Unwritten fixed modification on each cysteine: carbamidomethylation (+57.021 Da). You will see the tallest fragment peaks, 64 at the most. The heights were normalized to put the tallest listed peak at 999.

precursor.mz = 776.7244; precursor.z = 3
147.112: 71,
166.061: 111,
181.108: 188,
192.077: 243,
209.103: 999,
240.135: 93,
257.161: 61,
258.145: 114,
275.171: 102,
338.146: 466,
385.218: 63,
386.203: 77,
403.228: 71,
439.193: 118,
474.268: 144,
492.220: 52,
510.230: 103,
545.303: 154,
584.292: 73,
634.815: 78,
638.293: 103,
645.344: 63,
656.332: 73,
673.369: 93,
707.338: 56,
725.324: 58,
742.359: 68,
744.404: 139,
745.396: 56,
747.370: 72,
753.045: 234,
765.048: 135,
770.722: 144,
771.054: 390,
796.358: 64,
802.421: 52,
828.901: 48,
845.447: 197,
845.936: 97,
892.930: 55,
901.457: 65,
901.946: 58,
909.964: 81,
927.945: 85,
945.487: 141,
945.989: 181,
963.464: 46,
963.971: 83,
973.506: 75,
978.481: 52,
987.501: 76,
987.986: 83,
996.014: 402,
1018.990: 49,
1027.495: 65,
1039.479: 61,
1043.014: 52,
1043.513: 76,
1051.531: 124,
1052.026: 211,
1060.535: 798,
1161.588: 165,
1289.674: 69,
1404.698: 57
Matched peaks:
y1+ +K 147.112
y2+ +Q 275.171
y3+ +Q 403.228
y4+ +A 474.268
y5+ +A 545.303
y6+ +Q 673.369
y7+ +A 744.404
y8+ +T 845.447
y9+ +Q 973.506
y10+ +S 1060.535
y11+ +T 1161.588
y12+ +K 1289.674
y12++ 645.344
y13+ +D 1404.698
y15++ +AK 802.421
y16++ +S 845.936
y17++ +Q 909.964
y18++ +A 945.487
y19++ +T 996.014
y21+++ +HE 753.045
b2+ +AH 209.103
b3+ +E 338.146
b4+ +T 439.193
b5+ +A 510.230
b6+ +Q 638.293
b7+ +S 725.324
b8+ +A 796.358
b10+ +KD 1039.479
b11++ +K 584.292
b12++ +T 634.815
b14++ +SQ 742.359
b18++ 927.945
b19++ +A 963.464
b20++ +Q 1027.495
y2-H2O+ 257.161
y2-NH3+ 258.145
y3-H2O+ 385.218
y3-NH3+ 386.203
y6-NH3+ 656.332
y10-NH3+ 1043.513
y17-NH3++ 901.457
y19-NH3++ 987.501
y20-H2O++ 1051.531
y20-NH3++ 1052.026
b5-H2O+ 492.220
b20-NH3++ 1018.990
a2+ 181.108
precursor-H2O+++ 770.722
precursor-NH3+++ 771.054
y18++ isotope 945.989
b19++ isotope 963.971
Best match: AHETAQSAKDKTSQTAQAAQQK, firm, 99%
Chemical formula: C94H158N32O37; Observed mass: 2327.151 Da; Order not fixed by the main ion series: none

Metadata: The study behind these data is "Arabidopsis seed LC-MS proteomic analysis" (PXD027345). The sample comes from Arabidopsis thaliana. Sample conditions: strain: Columbia-0; material: germinating seeds; genotype: wild type; extract: total protein, chloroform/methanol precipitation, tryptic digest. Protein cleavage by trypsin. Recorded with HCD fragmentation (instrument: Q Exactive HF).